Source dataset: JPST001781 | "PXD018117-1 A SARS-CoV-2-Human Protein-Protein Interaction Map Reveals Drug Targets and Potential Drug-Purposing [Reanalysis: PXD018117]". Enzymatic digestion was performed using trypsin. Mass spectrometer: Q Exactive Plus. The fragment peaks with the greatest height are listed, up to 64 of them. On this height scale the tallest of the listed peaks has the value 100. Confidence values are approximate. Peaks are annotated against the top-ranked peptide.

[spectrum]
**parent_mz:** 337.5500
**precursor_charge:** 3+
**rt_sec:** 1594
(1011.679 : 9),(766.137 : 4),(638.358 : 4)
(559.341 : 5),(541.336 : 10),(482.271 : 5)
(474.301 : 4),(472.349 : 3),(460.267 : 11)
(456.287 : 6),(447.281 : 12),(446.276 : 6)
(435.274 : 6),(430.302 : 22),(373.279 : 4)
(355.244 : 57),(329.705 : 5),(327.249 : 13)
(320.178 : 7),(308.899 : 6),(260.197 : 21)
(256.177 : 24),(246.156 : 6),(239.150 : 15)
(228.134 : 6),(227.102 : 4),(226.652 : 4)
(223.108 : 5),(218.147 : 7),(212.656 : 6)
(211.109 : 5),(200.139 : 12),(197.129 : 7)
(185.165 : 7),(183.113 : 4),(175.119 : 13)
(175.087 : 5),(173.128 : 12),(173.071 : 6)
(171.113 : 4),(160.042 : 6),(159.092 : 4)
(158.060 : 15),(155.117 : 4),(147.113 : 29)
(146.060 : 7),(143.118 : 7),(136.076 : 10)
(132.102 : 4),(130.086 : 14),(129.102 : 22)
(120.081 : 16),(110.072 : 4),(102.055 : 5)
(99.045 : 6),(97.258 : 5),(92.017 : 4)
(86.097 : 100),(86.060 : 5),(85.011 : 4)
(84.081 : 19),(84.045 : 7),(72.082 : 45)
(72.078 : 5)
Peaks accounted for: 86.10 = imm. L/I, 355.24 = b3, 72.08 = imm. V, 147.11 = y1, 256.18 = b2, 129.10 = y1-H2O, 430.30 = y4, 260.20 = y2, 84.08 = imm. K-NH3, 120.08 = b2-NH3²⁺, 239.15 = b2-NH3, 130.09 = y1-NH3, 327.25 = a3, 447.28 = y8-H2O²⁺, 541.34 = y5-H2O, 143.12 = internal GL-CO, 84.05 = imm. E-H2O, 197.13 = internal VP, 435.27 = b4-NH3, 456.29 = y8²⁺, 482.27 = internal RVPE, 102.06 = imm. E, 559.34 = y5, 638.36 = b6, 171.11 = internal GL, 226.65 = b4²⁺, 373.28 = y3, 227.10 = internal PE
Top candidate: VRVPEGLLK (0.99)
Mods: none
Theoretical neutral mass: 1009.6284 Da
Precursor error: -0.2 ppm
Bonds covered: 8 of 8
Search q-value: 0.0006
Observed mass: 1009.628 Da
Residues whose order the peaks leave open: none